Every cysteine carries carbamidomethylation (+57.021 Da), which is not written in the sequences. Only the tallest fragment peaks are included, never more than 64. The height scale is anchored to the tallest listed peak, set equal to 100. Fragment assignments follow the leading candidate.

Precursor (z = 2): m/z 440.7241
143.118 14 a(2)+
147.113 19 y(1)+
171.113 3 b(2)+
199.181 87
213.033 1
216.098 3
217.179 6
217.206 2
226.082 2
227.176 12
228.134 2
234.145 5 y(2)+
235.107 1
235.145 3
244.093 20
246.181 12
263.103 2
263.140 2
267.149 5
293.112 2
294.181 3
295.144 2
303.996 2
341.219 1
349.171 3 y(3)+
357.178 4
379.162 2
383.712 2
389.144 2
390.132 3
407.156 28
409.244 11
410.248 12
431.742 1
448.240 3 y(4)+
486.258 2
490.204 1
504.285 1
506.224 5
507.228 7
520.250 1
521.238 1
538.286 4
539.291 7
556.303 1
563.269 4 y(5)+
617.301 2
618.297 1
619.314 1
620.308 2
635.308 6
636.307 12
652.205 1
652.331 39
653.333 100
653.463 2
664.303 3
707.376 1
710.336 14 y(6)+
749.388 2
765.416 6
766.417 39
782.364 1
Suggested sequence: AVFDVDSK [highly likely]
PTMs: none
Calculated monoisotopic mass: 879.4338 Da
Precursor mass error: -0.2 ppm
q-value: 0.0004
Precursor neutral mass: 879.434 Da
Order not shown by the fragments: A1-V2
Looks chimeric with: LINEYVK/2 at m/z 439.75, with 227.176 b(2)+, 246.181 y(2)+, 341.219 b(3)+, 409.244 y(3)+, 538.286 y(4)+, 652.331 y(5)+, 765.416 y(6)+

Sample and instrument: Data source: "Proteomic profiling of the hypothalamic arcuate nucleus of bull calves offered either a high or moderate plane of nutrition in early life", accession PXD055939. The sample material stems from Bos taurus. Cleavage enzyme: trypsin. Instrument and fragmentation method: Q Exactive HF, HCD.